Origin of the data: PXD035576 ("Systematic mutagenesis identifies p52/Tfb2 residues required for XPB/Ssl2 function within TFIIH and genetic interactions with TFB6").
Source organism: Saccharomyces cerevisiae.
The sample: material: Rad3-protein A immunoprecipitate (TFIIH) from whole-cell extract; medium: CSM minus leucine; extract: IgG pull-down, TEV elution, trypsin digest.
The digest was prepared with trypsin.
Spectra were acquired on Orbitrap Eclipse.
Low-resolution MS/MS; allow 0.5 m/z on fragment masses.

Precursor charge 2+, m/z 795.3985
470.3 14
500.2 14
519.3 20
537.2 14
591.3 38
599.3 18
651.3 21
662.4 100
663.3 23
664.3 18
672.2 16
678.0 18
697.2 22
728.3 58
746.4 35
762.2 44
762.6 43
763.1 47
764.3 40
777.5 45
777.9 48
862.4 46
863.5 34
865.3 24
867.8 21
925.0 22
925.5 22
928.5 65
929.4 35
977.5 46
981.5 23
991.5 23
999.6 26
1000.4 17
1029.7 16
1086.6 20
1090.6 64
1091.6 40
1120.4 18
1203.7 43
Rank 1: INEIEESIASGDLSL (90%)
Theoretical neutral mass: 1588.7832 Da; Mass error: -0.5 ppm; Explained intensity: 40%; Backbone bonds with an ion: 6 of 14; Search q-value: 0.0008; Precursor neutral mass: 1588.782 Da; Stretches of unproven order: I1-I4, S7-I8, G11-L15
Interpreted peaks: b4 = 470.3, y6 = 591.3, b5 = 599.3, y7 = 662.4, y7 iso1 = 663.3, b6 = 728.3, y9 = 862.4, b8 = 928.5, b8 iso1 = 929.4, b9-18 = 981.5, y10 = 991.5, b9 = 999.6, b9 iso1 = 1000.4, b10 = 1086.6, y11 = 1120.4